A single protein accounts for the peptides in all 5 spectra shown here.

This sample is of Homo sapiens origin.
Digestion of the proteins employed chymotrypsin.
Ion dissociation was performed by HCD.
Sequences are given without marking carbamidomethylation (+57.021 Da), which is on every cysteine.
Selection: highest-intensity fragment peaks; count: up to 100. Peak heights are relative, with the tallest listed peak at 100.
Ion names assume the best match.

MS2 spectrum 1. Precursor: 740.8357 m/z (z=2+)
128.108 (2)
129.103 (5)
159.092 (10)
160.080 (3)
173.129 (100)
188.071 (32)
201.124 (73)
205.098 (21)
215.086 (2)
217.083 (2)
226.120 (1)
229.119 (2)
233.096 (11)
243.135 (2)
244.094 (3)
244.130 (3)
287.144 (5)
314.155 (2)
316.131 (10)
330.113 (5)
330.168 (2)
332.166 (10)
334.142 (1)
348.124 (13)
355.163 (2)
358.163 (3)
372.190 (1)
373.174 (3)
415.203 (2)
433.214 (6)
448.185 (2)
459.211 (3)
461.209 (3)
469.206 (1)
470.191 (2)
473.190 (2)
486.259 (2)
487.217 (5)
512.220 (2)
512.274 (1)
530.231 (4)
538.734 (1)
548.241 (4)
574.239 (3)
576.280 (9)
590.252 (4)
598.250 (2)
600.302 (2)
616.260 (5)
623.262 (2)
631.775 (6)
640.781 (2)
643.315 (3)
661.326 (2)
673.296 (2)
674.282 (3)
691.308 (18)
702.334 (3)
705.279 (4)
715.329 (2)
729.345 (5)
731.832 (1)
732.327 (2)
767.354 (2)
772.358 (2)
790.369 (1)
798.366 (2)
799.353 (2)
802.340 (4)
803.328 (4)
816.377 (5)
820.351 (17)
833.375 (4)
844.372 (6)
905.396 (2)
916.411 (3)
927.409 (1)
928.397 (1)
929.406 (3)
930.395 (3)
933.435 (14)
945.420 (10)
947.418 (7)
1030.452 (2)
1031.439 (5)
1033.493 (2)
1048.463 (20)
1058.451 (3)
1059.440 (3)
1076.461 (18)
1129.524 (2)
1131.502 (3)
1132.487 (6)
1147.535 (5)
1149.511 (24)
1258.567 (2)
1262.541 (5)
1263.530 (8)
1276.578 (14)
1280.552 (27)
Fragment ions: 159.092 = immonium W; 173.129 = a2; 201.124 = b2; 205.098 = y1; 215.086 = int MT-H2O; 217.083 = int TD; 229.119 = int DL; 233.096 = int MT; 243.135 = int LE; 244.094 = int NE; 244.130 = int DK; 314.155 = b3-H2O; 316.131 = y2-H2O; 330.113 = int MTD-H2O; 330.168 = int TDL; 332.166 = b3; 334.142 = y2; 348.124 = int MTD; 355.163 = int EDK-H2O; 358.163 = int DLE; 372.190 = int KNE; 373.174 = int EDK; 415.203 = b4-H2O; 433.214 = b4; 448.185 = y3; 459.211 = int TDLE; 461.209 = int MTDL; 473.190 = int DLED; 486.259 = int LEDK; 487.217 = int EDKN; 530.231 = b5-H2O; 548.241 = b5; 576.280 = y4; 631.775 = y10-H2O²⁺; 640.781 = y10²⁺; 643.315 = b6-H2O; 661.326 = b6; 673.296 = y5-H2O; 674.282 = y5-NH3; 691.308 = y5; 731.832 = parent-H2O²⁺; 732.327 = parent-NH3²⁺; 772.358 = b7-H2O; 790.369 = b7; 802.340 = y6-H2O; 803.328 = y6-NH3; 820.351 = y6; 905.396 = b8; 916.411 = y7-NH3; 933.435 = y7; 1030.452 = y8-H2O; 1031.439 = y8-NH3; 1033.493 = b9; 1048.463 = y8; 1129.524 = b10-H2O; 1131.502 = y9-H2O; 1132.487 = y9-NH3; 1147.535 = b10; 1149.511 = y9; 1258.567 = b11-H2O; 1262.541 = y10-H2O; 1263.530 = y10-NH3; 1276.578 = b11; 1280.552 = y10
Proposed sequence: TVMTDLEDKNEW, probability 99%

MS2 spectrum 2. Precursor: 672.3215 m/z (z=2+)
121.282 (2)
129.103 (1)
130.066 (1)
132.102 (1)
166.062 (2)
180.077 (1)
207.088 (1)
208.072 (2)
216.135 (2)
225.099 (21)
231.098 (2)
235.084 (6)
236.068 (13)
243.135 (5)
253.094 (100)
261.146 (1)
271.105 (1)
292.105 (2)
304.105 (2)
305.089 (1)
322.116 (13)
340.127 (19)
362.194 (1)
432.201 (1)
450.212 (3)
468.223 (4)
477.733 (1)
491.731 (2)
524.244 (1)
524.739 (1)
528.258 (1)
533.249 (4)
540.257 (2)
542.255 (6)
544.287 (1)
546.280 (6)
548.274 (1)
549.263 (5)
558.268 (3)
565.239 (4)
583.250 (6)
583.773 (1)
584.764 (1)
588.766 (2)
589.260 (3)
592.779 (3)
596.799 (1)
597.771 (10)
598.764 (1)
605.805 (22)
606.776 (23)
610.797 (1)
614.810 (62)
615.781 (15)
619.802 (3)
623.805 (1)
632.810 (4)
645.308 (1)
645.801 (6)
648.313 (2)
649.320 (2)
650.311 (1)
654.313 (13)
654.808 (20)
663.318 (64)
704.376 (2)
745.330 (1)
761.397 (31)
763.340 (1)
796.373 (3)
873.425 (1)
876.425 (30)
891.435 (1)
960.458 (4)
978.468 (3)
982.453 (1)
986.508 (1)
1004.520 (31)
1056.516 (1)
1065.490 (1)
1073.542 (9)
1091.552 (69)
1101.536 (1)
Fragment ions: 132.102 = y1; 216.135 = int SK; 225.099 = a2; 231.098 = int TE; 235.084 = b2-H2O; 243.135 = y2-H2O; 253.094 = b2; 261.146 = y2; 322.116 = b3-H2O; 340.127 = b3; 362.194 = y3; 450.212 = b4-H2O; 468.223 = b4; 491.731 = b8²⁺; 533.249 = b9-H2O²⁺; 542.255 = b9²⁺; 546.280 = y9²⁺; 548.274 = y4; 565.239 = b5-H2O; 583.250 = b5; 597.771 = b10-H2O²⁺; 605.805 = y10-H2O²⁺; 606.776 = b10²⁺; 614.810 = y10²⁺; 663.318 = parent-H2O²⁺; 704.376 = y5; 761.397 = y6; 796.373 = b7; 876.425 = y7; 982.453 = b8; 986.508 = y8-H2O; 1004.520 = y8; 1065.490 = b9-H2O; 1073.542 = y9-H2O; 1091.552 = y9
Proposed sequence: DHSKDGRWTEL, probability 99%

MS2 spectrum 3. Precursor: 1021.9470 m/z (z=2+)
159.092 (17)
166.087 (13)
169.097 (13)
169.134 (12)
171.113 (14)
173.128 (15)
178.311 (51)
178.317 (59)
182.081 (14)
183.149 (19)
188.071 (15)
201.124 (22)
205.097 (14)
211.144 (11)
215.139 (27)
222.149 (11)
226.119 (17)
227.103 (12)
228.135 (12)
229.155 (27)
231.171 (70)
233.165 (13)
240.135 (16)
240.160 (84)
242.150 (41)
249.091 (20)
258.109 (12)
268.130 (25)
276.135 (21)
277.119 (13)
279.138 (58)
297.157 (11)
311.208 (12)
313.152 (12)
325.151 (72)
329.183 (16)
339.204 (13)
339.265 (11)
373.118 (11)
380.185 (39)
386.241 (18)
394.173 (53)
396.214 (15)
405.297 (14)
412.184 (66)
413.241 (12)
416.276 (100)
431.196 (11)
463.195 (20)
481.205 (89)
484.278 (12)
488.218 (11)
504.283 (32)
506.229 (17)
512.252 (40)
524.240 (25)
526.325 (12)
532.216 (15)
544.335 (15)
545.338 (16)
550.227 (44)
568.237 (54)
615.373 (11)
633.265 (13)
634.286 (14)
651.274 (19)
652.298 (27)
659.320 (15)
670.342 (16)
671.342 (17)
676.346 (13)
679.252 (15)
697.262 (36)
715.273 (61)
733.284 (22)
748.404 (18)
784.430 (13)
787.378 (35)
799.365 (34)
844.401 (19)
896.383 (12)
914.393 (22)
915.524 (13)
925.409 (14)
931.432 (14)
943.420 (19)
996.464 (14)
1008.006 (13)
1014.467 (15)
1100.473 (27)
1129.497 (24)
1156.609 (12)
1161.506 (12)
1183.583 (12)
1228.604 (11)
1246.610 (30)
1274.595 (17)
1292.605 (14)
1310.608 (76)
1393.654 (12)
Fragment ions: 159.092 = immonium W; 215.139 = y2-CH4SO; 240.135 = a3; 268.130 = b3; 279.138 = y2; 297.157 = a4; 325.151 = b4; 380.185 = y3; 394.173 = b5-H2O; 412.184 = b5; 481.205 = b6-H2O; 506.229 = y5-H2O; 512.252 = int PLWD; 524.240 = y5; 568.237 = b7-H2O; 634.286 = y6-H2O; 652.298 = y6; 659.320 = int PLWDF; 715.273 = b8-H2O; 733.284 = b8; 787.378 = int PLWDFQ; 799.365 = y7; 896.383 = y8-H2O; 914.393 = y8; 925.409 = b10-H2O; 943.420 = b10; 1100.473 = y9; 1129.497 = b11; 1246.610 = y11-CH4SO; 1292.605 = y11-H2O; 1310.608 = y11; 1393.654 = y12-CH4SO
Proposed sequence: [Gln->pyro-Glu]-QGVGSSSM[Oxidation]PLWDFQGSTM[Oxidation]L, probability 99%

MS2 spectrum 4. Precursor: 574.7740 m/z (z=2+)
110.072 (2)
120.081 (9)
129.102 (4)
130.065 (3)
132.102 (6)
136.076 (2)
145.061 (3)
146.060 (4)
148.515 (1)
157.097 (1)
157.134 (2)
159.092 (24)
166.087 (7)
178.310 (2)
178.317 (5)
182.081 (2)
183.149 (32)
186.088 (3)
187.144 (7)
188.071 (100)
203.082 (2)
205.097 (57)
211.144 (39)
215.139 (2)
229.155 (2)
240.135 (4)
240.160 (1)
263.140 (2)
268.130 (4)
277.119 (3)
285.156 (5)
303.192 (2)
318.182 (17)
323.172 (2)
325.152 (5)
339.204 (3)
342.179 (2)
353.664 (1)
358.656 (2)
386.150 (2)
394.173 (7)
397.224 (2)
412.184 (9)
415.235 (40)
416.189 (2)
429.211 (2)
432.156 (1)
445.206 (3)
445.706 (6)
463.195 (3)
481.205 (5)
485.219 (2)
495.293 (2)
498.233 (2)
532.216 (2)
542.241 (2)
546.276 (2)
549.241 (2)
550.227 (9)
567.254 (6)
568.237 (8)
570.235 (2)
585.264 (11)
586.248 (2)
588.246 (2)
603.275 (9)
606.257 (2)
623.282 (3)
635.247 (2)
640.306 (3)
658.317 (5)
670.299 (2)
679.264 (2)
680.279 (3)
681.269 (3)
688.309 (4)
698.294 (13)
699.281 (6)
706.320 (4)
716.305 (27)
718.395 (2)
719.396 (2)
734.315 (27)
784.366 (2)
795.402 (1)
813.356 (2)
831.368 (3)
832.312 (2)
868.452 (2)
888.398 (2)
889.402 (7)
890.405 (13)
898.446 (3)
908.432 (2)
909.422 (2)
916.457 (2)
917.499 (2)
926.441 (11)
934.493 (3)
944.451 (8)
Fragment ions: 159.092 = immonium W; 186.088 = b2; 205.097 = y1; 268.130 = b3-NH3; 285.156 = b3; 318.182 = y2; 325.152 = b4-NH3; 342.179 = b4; 397.224 = y3-H2O; 412.184 = b5-NH3; 415.235 = y3; 429.211 = b5; 498.233 = b6-H2O; 546.276 = y4; 585.264 = b7-H2O; 586.248 = b7-NH3; 603.275 = b7; 706.320 = a8; 716.305 = b8-H2O; 734.315 = b8; 813.356 = b9-H2O; 831.368 = b9; 916.457 = a10; 926.441 = b10-H2O; 944.451 = b10
Proposed sequence: QGVGSSSMPLW, probability 99%

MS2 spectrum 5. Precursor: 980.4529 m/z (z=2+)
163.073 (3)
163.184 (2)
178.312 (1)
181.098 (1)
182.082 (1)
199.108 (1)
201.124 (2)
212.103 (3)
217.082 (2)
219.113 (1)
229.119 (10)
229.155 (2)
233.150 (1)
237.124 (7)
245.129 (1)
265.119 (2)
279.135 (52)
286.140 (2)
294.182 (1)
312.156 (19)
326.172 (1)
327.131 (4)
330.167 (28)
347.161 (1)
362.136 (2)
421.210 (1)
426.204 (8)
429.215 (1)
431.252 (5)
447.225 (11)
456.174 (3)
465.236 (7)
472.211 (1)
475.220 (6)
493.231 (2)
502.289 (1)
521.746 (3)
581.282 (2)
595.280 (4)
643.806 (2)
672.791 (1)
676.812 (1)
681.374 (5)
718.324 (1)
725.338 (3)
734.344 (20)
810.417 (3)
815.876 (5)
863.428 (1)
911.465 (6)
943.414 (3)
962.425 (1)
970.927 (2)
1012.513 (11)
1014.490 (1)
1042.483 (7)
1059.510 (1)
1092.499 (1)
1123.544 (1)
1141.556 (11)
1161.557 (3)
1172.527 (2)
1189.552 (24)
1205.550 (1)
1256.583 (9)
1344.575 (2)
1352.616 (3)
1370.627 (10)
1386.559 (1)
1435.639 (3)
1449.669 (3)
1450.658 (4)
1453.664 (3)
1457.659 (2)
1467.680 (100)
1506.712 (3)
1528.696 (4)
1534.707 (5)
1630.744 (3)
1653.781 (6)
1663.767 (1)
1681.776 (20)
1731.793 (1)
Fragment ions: 182.082 = y1; 201.124 = a2; 212.103 = int PN; 217.082 = int DT; 229.119 = b2; 237.124 = int TY-CO; 245.129 = int FP; 265.119 = int TY; 279.135 = y2; 312.156 = b3-H2O; 327.131 = int PND; 330.167 = b3; 426.204 = y3; 456.174 = int PNDE; 465.236 = a4; 475.220 = b4-H2O; 493.231 = b4; 676.812 = y11-H2O²⁺; 681.374 = y5; 718.324 = b12²⁺; 725.338 = y12-H2O²⁺; 734.344 = y12²⁺; 810.417 = y6; 815.876 = y13²⁺; 911.465 = y7; 1012.513 = y8; 1123.544 = y9-H2O; 1141.556 = y9; 1256.583 = y10; 1352.616 = y11-H2O; 1370.627 = y11; 1435.639 = b12; 1449.669 = y12-H2O; 1450.658 = y12-NH3; 1467.680 = y12; 1506.712 = a13; 1534.707 = b13; 1630.744 = y13; 1653.781 = a14; 1663.767 = b14-H2O; 1681.776 = b14; 1731.793 = y14
Proposed sequence: LDTYPNDETTERVFPY, probability 99%

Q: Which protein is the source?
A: Vesicular integral-membrane protein VIP36 (LMAN2, Q12907).

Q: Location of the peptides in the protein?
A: QGVGSSSMPLW (65-75), QGVGSSSMPLWDFQGSTML (65-83), LDTYPNDETTERVFPY (161-176), DHSKDGRWTEL (189-199), TVMTDLEDKNEW (225-236).

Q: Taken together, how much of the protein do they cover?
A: 16% coverage, from 58 of 356 residues.